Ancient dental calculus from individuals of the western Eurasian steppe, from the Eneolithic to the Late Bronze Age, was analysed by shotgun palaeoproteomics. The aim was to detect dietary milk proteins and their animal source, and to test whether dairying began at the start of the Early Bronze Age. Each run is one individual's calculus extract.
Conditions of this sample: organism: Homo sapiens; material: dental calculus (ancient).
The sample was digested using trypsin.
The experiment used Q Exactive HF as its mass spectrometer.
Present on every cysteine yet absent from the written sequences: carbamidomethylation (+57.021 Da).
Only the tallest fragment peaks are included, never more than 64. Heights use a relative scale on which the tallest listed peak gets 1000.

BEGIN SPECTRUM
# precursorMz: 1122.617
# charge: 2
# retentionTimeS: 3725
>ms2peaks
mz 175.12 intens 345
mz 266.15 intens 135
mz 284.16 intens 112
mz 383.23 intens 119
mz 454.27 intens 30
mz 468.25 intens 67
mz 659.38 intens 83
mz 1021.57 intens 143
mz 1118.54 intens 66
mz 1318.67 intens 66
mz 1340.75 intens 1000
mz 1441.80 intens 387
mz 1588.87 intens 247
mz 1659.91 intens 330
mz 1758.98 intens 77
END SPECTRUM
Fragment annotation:
ion	m/z
y1 +R	175.12
y6	659.38
y13	1340.75
y14 +T	1441.80
y15 +F	1588.87
y16 +A	1659.91
y17 +V	1758.98
y20++ +PSV	1021.57
b5-H2O	468.25
int. PSV-H2O	266.15
int. PSV	284.16
int. PSVV	383.23
int. PSVVA	454.27
Match: TTPSVVAFTPSGEVLVGEVAKR
ID confidence: good, 90%
Modified residues: none
Elemental formula: C100H166N26O32
Monoisotopic mass: 2243.2161 Da
Backbone bonds with an ion: 8 of 21
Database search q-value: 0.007
Precursor neutral mass: 2243.219 Da